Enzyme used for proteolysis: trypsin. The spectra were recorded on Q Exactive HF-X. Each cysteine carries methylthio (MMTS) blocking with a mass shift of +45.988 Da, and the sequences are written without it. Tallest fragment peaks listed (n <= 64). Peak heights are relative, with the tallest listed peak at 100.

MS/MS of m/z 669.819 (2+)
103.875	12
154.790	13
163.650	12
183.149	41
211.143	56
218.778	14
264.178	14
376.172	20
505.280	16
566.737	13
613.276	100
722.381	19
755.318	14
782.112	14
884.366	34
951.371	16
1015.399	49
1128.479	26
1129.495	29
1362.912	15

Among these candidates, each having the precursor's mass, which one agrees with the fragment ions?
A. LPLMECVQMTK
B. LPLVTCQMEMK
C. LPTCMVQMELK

A
Matching the b and y ions to the spectrum gives 6 for A, 4 for B and 3 for C.

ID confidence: 99%
Interpreted peaks:
* 183.149 = a2
* 211.143 = b2
* 613.276 = y10 2+
* 755.318 = y6
* 884.366 = y7
* 1015.399 = y8
* 1128.479 = y9